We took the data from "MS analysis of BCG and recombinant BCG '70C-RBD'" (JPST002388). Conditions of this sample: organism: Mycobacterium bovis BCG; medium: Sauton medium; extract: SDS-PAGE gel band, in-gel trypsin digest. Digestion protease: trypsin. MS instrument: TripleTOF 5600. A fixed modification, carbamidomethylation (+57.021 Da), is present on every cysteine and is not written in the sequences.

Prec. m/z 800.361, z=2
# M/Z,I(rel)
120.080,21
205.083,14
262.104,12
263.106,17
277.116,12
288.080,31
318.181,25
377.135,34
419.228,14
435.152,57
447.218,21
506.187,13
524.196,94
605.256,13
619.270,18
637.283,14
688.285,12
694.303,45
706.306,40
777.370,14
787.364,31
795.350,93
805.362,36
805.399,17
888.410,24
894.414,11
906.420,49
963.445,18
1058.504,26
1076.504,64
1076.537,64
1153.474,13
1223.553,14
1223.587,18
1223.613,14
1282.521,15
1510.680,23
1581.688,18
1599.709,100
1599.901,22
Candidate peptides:
1. AVFEN[+0.9840]GSVTGLFDGDA (highly likely)
Mods: deamidation on N5
Measured neutral mass: 1598.707 Da
Interpreted peaks: imm(F) = 120.080 | y2 = 205.083 | y3 = 262.104 | int(FD) = 263.106 | int(FE) = 277.116 | int(DGD) = 288.080 | b3 = 318.181 | y4 = 377.135 | a4 = 419.228 | int(FDGD) = 435.152 | b4 = 447.218 | y5-H2O = 506.187 | y5 = 524.196 | b6 = 619.270 | y6 = 637.283 | b7-H2O = 688.285 | y7 = 694.303 | b7 = 706.306 | a8 = 777.370 | b8-H2O = 787.364 | y8 = 795.350 | b8 = 805.362 | b9-H2O = 888.410 | y9 = 894.414 | b9 = 906.420 | b10 = 963.445 | b11-H2O = 1058.504 | b11 = 1076.537 | y12 = 1153.474 | b12 = 1223.587 | y13 = 1282.521 | b15 = 1510.680 | p = 1599.709